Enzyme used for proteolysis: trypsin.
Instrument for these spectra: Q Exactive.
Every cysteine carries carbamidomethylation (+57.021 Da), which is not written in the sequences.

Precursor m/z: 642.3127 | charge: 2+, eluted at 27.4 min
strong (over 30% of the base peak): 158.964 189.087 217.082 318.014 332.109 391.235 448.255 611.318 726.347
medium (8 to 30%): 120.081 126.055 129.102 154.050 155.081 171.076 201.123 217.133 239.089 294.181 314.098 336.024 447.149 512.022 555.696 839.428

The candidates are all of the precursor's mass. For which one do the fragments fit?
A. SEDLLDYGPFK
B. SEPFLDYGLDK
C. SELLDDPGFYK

Candidate A.

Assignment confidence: 0.99
Ions assigned: 120.081: F immonium; 129.102: y1-H2O; 155.081: internal GP; 189.087: a2; 217.082: b2; 294.181: y2; 314.098: b3-H2O; 332.109: b3; 391.235: y3; 448.255: y4; 611.318: y5; 726.347: y6; 839.428: y7